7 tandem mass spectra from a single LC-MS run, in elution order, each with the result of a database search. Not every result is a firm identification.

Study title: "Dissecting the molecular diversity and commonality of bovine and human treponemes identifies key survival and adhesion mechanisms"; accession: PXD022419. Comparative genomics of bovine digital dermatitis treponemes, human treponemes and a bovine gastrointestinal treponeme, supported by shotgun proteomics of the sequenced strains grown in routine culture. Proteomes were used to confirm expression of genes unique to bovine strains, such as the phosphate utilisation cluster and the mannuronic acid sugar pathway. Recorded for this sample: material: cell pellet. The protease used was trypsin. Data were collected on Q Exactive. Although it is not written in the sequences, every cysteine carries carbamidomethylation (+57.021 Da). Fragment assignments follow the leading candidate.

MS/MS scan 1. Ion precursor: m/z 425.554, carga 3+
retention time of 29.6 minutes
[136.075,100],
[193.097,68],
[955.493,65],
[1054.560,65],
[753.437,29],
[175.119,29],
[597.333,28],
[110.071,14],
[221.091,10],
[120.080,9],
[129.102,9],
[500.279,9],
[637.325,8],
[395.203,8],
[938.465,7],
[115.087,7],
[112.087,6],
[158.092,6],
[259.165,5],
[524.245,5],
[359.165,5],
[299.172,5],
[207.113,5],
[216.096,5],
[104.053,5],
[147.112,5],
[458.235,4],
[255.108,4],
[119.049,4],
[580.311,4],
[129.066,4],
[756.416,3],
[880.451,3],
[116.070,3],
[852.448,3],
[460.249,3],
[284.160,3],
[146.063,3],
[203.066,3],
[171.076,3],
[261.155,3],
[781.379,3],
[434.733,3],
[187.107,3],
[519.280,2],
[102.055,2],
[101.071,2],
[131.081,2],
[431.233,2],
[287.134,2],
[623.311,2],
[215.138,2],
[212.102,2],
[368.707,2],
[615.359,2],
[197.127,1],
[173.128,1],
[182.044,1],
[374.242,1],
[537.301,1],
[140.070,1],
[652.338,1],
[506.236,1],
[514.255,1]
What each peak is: 175.119 -> y1 | 500.279 -> y4 | 597.333 -> y5 | 299.172 -> y5²⁺ | 753.437 -> y6 | 434.733 -> y7²⁺ | 955.493 -> y8 | 1054.560 -> y9 | 221.091 -> b2 | 158.092 -> y1-NH3 | 287.134 -> y2-NH3 | 580.311 -> y5-NH3 | 368.707 -> y6-NH3²⁺ | 938.465 -> y8-NH3 | 193.097 -> a2 | 187.107 -> internal VS | 197.127 -> internal PV | 203.066 -> internal SD | 359.165 -> internal SDR | 458.235 -> internal VSDR | 102.055 -> imm(E) | 112.087 -> imm(R-NH3) | 136.075 -> imm(Y)
Possible sequences:
1. GYVSDRPPVER [0.99]
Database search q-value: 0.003
Source protein: DEAD box helicase DbpA/CsdA RNA-binding domain-containing protein (HMPREF9195_01777, A0AA87NLF7)
Position in protein: 85-95

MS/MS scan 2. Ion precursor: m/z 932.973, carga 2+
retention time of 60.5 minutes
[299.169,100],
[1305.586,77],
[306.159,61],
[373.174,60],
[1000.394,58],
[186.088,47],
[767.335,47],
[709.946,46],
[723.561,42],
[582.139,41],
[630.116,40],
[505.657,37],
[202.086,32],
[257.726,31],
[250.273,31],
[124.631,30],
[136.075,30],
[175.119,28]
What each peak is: 175.119 -> y1 | 306.159 -> y2 | 186.088 -> b2 | 299.169 -> b3
Possible sequences:
1. NAIFIIQGNANTSVDMR at M+1 [0.25]
2. none of these [0.75]

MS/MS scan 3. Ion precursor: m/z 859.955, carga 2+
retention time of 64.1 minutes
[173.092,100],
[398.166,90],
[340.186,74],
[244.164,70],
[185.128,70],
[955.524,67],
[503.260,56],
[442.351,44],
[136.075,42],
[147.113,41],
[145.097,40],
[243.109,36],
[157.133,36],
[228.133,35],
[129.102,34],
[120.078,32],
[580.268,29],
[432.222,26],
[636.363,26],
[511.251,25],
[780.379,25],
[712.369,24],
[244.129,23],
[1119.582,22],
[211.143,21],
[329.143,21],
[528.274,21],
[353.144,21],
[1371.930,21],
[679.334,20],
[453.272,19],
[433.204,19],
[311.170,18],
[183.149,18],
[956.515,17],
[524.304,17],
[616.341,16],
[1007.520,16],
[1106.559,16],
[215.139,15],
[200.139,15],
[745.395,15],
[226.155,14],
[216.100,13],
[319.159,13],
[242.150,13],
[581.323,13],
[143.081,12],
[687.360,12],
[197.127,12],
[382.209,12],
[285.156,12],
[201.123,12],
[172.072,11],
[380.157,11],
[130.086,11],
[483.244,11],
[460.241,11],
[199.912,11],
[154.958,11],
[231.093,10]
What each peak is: 147.113 -> y1 | 244.164 -> y2 | 432.222 -> y4 | 503.260 -> y5 | 616.341 -> y6 | 745.395 -> y7 | 955.524 -> y9 | 173.092 -> b2 | 244.129 -> b3 | 528.274 -> b6 | 129.102 -> y1-H2O | 130.086 -> y1-NH3 | 226.155 -> y2-H2O | 398.166 -> b5-NH3 | 511.251 -> b6-NH3 | 145.097 -> a2 | 242.150 -> internal IAG | 243.109 -> internal AGN | 285.156 -> internal GNI | 340.186 -> internal PLE | 524.304 -> internal PLEIA | 581.323 -> internal PLEIAG | 136.075 -> imm(Y)
Possible sequences:
1. TAAGNIAYPLEIAGMPK at M+2 [0.99]
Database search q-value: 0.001
Source protein: ABC transporter domain-containing protein (HMPREF9195_00534, A0AA87NTI2)
Position in protein: 94-110

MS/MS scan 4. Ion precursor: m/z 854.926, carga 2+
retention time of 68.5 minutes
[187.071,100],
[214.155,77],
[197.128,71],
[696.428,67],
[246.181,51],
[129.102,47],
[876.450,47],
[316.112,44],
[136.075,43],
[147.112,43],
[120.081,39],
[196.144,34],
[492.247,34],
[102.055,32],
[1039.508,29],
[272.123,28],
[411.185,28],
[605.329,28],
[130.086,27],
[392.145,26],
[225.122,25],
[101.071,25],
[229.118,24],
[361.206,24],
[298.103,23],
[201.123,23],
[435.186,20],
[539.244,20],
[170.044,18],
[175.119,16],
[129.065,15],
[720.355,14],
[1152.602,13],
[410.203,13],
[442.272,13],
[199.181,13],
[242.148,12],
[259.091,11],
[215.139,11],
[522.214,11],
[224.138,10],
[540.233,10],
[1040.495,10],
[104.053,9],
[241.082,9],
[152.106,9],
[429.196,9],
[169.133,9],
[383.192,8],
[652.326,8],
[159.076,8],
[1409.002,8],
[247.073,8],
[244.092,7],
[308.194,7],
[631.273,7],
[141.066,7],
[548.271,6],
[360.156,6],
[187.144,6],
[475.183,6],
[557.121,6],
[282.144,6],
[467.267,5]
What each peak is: 147.112 -> y1 | 246.181 -> y2 | 361.206 -> y3 | 492.247 -> y4 | 605.329 -> y5 | 720.355 -> y6 | 876.450 -> y8 | 1039.508 -> y9 | 1152.602 -> y10 | 242.148 -> b2 | 129.102 -> y1-H2O | 130.086 -> y1-NH3 | 224.138 -> b2-H2O | 225.122 -> b2-NH3 | 282.144 -> b3-NH3 | 410.203 -> b4-H2O | 411.185 -> b4-NH3 | 539.244 -> b5-H2O | 540.233 -> b5-NH3 | 652.326 -> b6-H2O | 101.071 -> a1 | 214.155 -> a2 | 159.076 -> internal GE-CO | 187.071 -> internal GE | 201.123 -> internal DI-CO | 229.118 -> internal DI | 241.082 -> internal EE-H2O | 247.073 -> internal MD | 259.091 -> internal EE | 272.123 -> internal GVD | 298.103 -> internal GEE-H2O | 316.112 -> internal GEE | 360.156 -> internal DIM | 429.196 -> internal LGEE | 435.186 -> internal YGVD | 475.183 -> internal DIMD | 102.055 -> imm(E) | 104.053 -> imm(M) | 136.075 -> imm(Y)
Possible sequences:
1. QLGEELYGVDIMDVK [0.99]
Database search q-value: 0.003

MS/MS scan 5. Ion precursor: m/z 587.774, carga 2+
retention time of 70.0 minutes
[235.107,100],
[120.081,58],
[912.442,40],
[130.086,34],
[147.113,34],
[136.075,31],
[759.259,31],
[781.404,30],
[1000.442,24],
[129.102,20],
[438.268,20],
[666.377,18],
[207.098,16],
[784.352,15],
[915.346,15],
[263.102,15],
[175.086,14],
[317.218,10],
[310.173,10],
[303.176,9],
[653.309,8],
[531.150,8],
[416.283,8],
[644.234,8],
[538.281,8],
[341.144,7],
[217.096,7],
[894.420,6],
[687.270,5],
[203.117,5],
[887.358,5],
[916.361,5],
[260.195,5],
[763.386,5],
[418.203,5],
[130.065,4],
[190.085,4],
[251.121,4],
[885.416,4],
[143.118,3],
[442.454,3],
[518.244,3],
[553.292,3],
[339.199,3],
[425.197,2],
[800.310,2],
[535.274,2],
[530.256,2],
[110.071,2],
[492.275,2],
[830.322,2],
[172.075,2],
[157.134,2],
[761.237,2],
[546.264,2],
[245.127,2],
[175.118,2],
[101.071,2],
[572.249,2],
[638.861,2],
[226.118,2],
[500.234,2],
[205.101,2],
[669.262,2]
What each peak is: 147.113 -> y1 | 260.195 -> y2 | 317.218 -> y3 | 416.283 -> y4 | 553.292 -> y5 | 666.377 -> y6 | 781.404 -> y7 | 912.442 -> y8 | 530.256 -> y9²⁺ | 263.102 -> b2 | 759.259 -> b6 | 915.346 -> b8 | 129.102 -> y1-H2O | 130.086 -> y1-NH3 | 535.274 -> y5-H2O | 763.386 -> y7-H2O | 894.420 -> y8-H2O | 235.107 -> a2 | 887.358 -> a8 | 120.081 -> imm(F)
Possible sequences:
1. DFMDLDVGLK plus a sodium ion in place of a proton (+21.982 Da), site not determined [0.90]
Source protein: Major surface protein (HMPREF9195_00983, A0AA87NTL4)
Position in protein: 174-183

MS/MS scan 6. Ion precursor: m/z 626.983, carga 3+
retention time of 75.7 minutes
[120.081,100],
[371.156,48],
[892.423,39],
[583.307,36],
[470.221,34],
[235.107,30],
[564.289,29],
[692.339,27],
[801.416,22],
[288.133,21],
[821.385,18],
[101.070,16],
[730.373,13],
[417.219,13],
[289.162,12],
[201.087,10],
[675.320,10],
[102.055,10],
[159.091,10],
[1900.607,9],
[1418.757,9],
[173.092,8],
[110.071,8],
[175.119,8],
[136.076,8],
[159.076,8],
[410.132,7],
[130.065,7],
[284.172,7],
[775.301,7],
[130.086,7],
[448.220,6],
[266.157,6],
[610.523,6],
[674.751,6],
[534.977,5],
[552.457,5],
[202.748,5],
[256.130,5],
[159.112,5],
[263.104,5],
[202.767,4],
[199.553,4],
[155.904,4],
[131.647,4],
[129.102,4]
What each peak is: 175.119 -> y1 | 289.162 -> y2 | 417.219 -> y3 | 564.289 -> y4 | 692.339 -> y5 | 821.385 -> y6 | 892.423 -> y7 | 256.130 -> b3 | 371.156 -> b4 | 470.221 -> b5 | 583.307 -> b6 | 730.373 -> b7 | 801.416 -> b8 | 675.320 -> y5-NH3 | 159.076 -> internal SA | 173.092 -> internal AE-CO | 201.087 -> internal AE | 101.070 -> imm(Q) | 102.055 -> imm(E) | 120.081 -> imm(F)
Possible sequences:
1. PSADVLFASVAEQFQNR [0.99]
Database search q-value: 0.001
Source protein: Protein-glutamate methylesterase/protein-glutamine glutaminase (cheB, A0AA87NU91)
Position in protein: 300-316

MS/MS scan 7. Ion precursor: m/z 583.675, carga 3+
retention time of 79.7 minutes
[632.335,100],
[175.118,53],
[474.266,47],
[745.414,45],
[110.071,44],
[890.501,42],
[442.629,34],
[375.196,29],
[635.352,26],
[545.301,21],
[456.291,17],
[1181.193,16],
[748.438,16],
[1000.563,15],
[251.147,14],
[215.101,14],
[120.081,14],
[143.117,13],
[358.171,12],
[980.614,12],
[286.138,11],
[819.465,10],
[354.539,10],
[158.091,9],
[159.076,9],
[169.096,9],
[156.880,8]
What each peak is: 175.118 -> y1 | 375.196 -> y3 | 474.266 -> y4 | 545.301 -> y5 | 632.335 -> y6 | 745.414 -> y7 | 1000.563 -> y10 | 215.101 -> b2 | 286.138 -> b3 | 635.352 -> b6 | 748.438 -> b7 | 819.465 -> b8 | 890.501 -> b9 | 158.091 -> y1-NH3 | 358.171 -> y3-NH3 | 159.076 -> internal SA | 251.147 -> internal IH | 110.071 -> imm(H)
Possible sequences:
1. VDAVIHLAALLSAVAER at M+1 [0.99]
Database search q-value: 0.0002
Source protein: NAD-dependent epimerase/dehydratase domain-containing protein (HMPREF9195_00877, A0AA87NRU9)
Position in protein: 69-85